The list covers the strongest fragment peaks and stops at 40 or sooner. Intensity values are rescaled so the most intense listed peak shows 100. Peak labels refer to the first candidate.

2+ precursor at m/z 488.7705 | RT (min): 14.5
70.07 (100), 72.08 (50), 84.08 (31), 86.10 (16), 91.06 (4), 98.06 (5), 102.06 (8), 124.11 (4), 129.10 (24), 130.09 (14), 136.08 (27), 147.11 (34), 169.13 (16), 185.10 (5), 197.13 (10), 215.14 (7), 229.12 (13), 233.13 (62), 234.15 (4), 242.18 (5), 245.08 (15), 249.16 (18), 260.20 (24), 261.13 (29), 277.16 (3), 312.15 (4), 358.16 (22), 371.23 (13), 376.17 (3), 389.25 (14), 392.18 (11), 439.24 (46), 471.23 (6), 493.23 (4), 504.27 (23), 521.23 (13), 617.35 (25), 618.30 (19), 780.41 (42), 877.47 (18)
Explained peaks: 70.07 (imm. P), 72.08 (imm. V), 84.08 (imm. K-NH3), 86.10 (imm. L/I), 129.10 (y1-H2O), 130.09 (y1-NH3), 136.08 (imm. Y), 169.13 (a2), 197.13 (b2), 229.12 (int ID), 233.13 (int PY-CO), 245.08 (int DE), 249.16 (int YI-CO), 260.20 (y2), 261.13 (int PY), 277.16 (int YI), 371.23 (y3-H2O), 389.25 (y3), 392.18 (int YID), 439.24 (y7^2+), 504.27 (y4), 521.23 (int YIDE), 617.35 (y5), 780.41 (y6), 877.47 (y7)
Potential peptides:
1) VPYIDELK (99%)
PTMs: none
Molecular formula: C46H73N9O14
Monoisotopic mass: 975.5277 Da
Precursor error: -1.3 ppm
Intensity explained: 83%
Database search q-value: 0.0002
Neutral mass: 975.526 Da
Cleavage: one end was not made by the enzyme
Stretches of unproven order: L7-K8

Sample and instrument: The origin of the sample is Apis mellifera. Proteolytic enzyme: trypsin.